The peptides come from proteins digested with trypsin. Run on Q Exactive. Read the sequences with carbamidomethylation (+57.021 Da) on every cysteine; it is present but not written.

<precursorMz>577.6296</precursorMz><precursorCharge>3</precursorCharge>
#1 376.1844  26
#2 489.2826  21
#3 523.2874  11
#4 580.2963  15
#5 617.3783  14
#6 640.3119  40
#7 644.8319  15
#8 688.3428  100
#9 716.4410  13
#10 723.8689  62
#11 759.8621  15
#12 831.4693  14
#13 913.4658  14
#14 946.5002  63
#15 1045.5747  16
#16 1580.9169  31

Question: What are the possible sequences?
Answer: GNLASENVDDVKISNR (high, 99%)

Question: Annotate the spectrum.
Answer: {"y4": 489.2826, "y9++": 523.2874, "y10++": 580.2963, "y5": 617.3783, "y11++": 644.8319, "y12++": 688.3428, "y6": 716.4410, "y13++": 723.8689, "y7": 831.4693, "y8": 946.5002, "y9": 1045.5747}

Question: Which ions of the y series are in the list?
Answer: y4, y5, y6, y7, y8, y9, y10, y11, y12 and y13.

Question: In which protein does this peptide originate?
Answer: Endoplasmin homolog (HSP90-7, Q9STX5), residues 650 to 665 (other genes whose proteins hold it: 3).

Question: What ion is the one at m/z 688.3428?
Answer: The signal at m/z 688.3428 corresponds to y12++, namely the last 12 residues (SENVDDVKISNR), charge 2+.

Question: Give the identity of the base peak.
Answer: The peak at m/z 688.3428 is the ion y12++, which here means the last 12 residues (SENVDDVKISNR), charge 2+.